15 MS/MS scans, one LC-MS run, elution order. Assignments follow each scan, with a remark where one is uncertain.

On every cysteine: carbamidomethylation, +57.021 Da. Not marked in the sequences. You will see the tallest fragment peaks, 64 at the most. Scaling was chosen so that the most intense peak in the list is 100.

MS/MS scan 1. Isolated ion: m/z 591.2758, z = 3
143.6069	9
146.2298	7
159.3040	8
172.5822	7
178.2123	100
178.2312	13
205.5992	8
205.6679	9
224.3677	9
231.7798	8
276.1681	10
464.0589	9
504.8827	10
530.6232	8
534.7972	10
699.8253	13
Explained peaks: 276.1681: y_2 +TR; 699.8253: y_13++
First choice: MK[GG]AENSHNAGQVDTR
ID confidence: 60%
Alternative assignments: none of these, 40%

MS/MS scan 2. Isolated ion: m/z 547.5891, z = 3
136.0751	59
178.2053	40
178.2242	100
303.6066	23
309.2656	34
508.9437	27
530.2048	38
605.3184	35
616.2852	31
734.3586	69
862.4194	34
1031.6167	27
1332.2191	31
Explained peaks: 605.3184: y_4; 734.3586: y_5 +E; 862.4194: y_6 +Q; 616.2852: b_5; 136.0751: immonium Y
First choice: KCPTEYQEK[GG]MGR
ID confidence: 90%
Theoretical neutral mass: 1639.7447 Da
Residues the ladder does not order: K1-E5, K9-R12

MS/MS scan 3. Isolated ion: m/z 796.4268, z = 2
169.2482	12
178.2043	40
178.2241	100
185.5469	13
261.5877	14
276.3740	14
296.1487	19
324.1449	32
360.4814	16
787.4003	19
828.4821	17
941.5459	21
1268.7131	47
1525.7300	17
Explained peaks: 828.4821: y_7; 941.5459: y_8 +L; 1268.7131: y_12; 324.1449: b_2 +HW; 296.1487: a_2
First choice: HWGGNVLGPK[GG]SVAR
ID confidence: 60%
Alternative assignments: none of these, 40%

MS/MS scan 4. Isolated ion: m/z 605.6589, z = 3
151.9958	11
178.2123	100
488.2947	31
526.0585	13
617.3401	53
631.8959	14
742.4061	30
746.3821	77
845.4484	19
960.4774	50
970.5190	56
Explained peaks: 488.2947: y_3 +AK[GG]R; 617.3401: y_4 +E; 746.3821: y_5 +E; 845.4484: y_6 +V; 960.4774: y_7 +D; 742.4061: b_7; 970.5190: b_9 +ID
First choice: LSNKVEAIDVEEAK[GG]R
ID confidence: 90%
Theoretical neutral mass: 1813.9534 Da
Residues the ladder does not order: L1-A7, A13-R15

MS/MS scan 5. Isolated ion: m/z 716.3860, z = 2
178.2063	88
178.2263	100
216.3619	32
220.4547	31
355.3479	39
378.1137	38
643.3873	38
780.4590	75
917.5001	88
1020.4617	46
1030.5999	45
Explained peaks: 643.3873: y_5; 780.4590: y_6 +H; 917.5001: y_7 +H; 1030.5999: y_8 +L
First choice: GLACLHHLQNLR
ID confidence: 90%
Theoretical neutral mass: 1430.7565 Da
Residues the ladder does not order: G1-C4, L8-R12

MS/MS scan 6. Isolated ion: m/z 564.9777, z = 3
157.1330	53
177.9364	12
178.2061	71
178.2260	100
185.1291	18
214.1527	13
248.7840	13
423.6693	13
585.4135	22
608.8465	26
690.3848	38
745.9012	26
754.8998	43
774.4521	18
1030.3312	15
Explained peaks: 585.4135: y_5; 608.8465: y_9++; 690.3848: y_10++ +Y; 754.8998: y_11++ +E; 185.1291: b_2 +AL; 745.9012: y_11-H2O++; 157.1330: a_2
First choice: ALEYHK[GG]HDLLLAR
ID confidence: 90%
Theoretical neutral mass: 1691.9107 Da
Residues the ladder does not order: A1-L2, H5-D8, L9-R13

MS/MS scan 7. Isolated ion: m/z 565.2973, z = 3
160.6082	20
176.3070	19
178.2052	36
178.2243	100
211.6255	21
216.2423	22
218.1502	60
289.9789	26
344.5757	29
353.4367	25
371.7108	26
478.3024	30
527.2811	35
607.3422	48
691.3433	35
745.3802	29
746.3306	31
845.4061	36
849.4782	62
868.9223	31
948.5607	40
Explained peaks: 218.1502: y_2 +AK; 478.3024: y_4 +FL; 607.3422: y_5 +E; 849.4782: y_6 +K[GG]; 948.5607: y_7 +V; 746.3306: b_7; 845.4061: b_8 +V
First choice: KGSEQESVK[GG]EFLAK
ID confidence: 90%
Theoretical neutral mass: 1692.8683 Da
Residues the ladder does not order: K1-S7, F11-L12, A13-K14

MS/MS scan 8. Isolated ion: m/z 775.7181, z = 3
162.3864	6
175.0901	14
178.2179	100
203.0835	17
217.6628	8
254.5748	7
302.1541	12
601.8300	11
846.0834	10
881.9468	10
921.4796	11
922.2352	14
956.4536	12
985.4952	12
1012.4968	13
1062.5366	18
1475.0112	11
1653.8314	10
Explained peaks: 1012.4968: y_17++; 203.0835: b_2 +MA; 302.1541: b_3 +V; 175.0901: a_2
First choice: MAVLNEQVKEAEGSSAEYK[GG]K
ID confidence: 35%
Alternative assignments: MAVLNEQVK[GG]EAEGSSAEYKK, 20%; none of these, 45%

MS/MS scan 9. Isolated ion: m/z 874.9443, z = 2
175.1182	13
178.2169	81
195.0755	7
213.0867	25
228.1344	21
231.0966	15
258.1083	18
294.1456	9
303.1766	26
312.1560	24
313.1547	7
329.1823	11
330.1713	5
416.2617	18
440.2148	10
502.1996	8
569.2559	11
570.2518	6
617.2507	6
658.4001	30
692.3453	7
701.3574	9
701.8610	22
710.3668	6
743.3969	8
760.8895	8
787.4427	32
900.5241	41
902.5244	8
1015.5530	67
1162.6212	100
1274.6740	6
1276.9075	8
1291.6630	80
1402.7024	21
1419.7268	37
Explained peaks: 175.1182: y_1 +R; 303.1766: y_2 +Q; 416.2617: y_3 +I; 658.4001: y_4 +K[GG]; 787.4427: y_5 +E; 900.5241: y_6 +L; 1015.5530: y_7 +D; 1162.6212: y_8 +F; 1291.6630: y_9 +E; 1419.7268: y_10 +Q; 710.3668: y_10++; 231.0966: b_2 +ET; 330.1713: b_3 +V; 1402.7024: y_10-NH3; 701.3574: y_10-H2O++; 701.8610: y_10-NH3++; 213.0867: b_2-H2O; 312.1560: b_3-H2O; 440.2148: b_4-H2O; 569.2559: b_5-H2O; 228.1344: internal VQ; 258.1083: internal QE; 329.1823: internal TVQ
First choice: ETVQEFDLEK[GG]IQR
ID confidence: 99%
Theoretical neutral mass: 1747.8741 Da
Residues the ladder does not order: E1-T2

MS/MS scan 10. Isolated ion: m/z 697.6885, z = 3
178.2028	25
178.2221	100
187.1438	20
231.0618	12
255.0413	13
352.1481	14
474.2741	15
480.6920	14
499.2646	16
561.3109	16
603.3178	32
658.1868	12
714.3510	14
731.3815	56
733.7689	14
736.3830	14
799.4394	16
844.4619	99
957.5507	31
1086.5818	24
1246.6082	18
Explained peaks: 474.2741: y_3 +K[GG]GR; 603.3178: y_4 +E; 731.3815: y_5 +Q; 844.4619: y_6 +L; 957.5507: y_7 +I; 1086.5818: y_8 +E; 1246.6082: y_9 +C; 714.3510: b_7-H2O; 187.1438: a_2
First choice: LTNSQTSLCEILQEK[GG]GR
ID confidence: 90%
Theoretical neutral mass: 2090.0426 Da
Residues the ladder does not order: L1-L8, K15-R17

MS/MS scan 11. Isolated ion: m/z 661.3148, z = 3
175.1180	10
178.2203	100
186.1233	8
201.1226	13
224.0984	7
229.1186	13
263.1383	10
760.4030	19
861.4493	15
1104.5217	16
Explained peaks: 175.1180: y_1 +R; 760.4030: y_5; 861.4493: y_6 +T; 1104.5217: y_8 +NE; 229.1186: b_2 +ID; 201.1226: a_2
First choice: IDINMSGFNETDDLK[GG]R
ID confidence: 90%
Theoretical neutral mass: 1980.9211 Da
Residues the ladder does not order: I1-D2, I3-F8, N9-E10, D12-K15

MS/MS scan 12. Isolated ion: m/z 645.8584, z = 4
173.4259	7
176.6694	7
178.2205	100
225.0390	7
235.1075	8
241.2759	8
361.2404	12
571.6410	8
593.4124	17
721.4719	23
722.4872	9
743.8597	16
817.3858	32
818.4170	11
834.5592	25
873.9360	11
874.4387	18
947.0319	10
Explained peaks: 743.8597: y_12++; 817.3858: y_13++ +F; 873.9360: y_14++ +I; 593.4124: b_5; 721.4719: b_6 +Q; 361.2404: b_6++; 834.5592: b_7 +L; 235.1075: internal FS; 874.4387: y_14++ 13C
First choice: RPLILQLIFSKTEHAEFLHCK
ID confidence: 90%
Theoretical neutral mass: 2579.4046 Da
Residues the ladder does not order: R1-L5, S10-K21

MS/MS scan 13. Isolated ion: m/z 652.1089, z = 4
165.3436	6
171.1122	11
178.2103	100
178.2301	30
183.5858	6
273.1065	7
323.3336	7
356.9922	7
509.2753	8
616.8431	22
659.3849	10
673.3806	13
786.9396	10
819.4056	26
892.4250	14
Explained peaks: 509.2753: y_4; 819.4056: y_6 +FY; 616.8431: b_11++; 673.3806: b_12++ +L; 786.9396: b_14++ +LN
First choice: IK[GG]QLGSHSPVALLNTLFYFNTK
ID confidence: 60%
Alternative assignments: none of these, 40%

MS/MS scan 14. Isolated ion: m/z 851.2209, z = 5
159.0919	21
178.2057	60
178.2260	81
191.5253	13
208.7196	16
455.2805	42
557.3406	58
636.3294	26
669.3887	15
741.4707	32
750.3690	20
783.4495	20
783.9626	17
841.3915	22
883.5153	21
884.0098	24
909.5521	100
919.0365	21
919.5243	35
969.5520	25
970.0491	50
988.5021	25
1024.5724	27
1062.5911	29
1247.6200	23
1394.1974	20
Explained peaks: 669.3887: y_11++; 783.4495: y_13++ +VE; 883.5153: y_15++ +SI; 919.0365: y_16++ +A; 969.5520: y_17++ +T; 1062.5911: y_18++ +W; 159.0919: immonium W; 884.0098: y_15++ 13C; 970.0491: y_17++ 13C
First choice: ECVDGVLGGEDYNHNNINQWTASIVEQSLTHLVKLGK[GG]
ID confidence: 50%
Alternative assignments: ECVDGVLGGEDYNHNNINQWTASIVEQSLTHLVK[GG]LGK, 10%; none of these, 40%

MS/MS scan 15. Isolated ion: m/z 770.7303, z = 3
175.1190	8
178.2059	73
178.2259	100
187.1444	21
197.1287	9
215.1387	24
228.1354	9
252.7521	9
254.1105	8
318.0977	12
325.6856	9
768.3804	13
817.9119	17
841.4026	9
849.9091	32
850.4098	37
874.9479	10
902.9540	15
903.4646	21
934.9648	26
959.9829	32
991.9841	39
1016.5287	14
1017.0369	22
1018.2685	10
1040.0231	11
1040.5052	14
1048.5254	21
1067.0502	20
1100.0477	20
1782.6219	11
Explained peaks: 175.1190: y_1 +R; 768.3804: y_11++; 849.9091: y_12++ +Y; 934.9648: y_14++ +GI; 991.9841: y_15++ +N; 1048.5254: y_16++ +L; 215.1387: b_2 +IT; 817.9119: y_12-CH4SO++; 841.4026: y_12-NH3++; 959.9829: y_15-CH4SO++; 1016.5287: y_16-CH4SO++; 197.1287: b_2-H2O; 187.1444: a_2; 850.4098: y_12++ 13C; 1017.0369: y_16-CH4SO++ 13C
First choice: ITLNGIYQFIM[Oxidation]DRFPFYR
ID confidence: 90%
Theoretical neutral mass: 2309.1667 Da
Residues the ladder does not order: I1-T2, G5-I6, Q8-Y17

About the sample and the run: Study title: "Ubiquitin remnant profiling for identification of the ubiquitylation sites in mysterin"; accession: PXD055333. Species sampled: Homo sapiens. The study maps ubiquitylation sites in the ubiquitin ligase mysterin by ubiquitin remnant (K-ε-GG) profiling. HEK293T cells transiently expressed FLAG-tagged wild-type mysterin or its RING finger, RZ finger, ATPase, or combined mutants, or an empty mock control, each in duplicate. Experimental condition: strain: HEK293T; material: cells; genotype: mysterin RING finger and RZ finger mutant (H4014N/H4509A) overexpression; extract: K-ε-GG ubiquitin remnant peptide enrichment. The proteins underwent trypsin digestion. Run on Orbitrap Fusion Lumos, fragmented with HCD.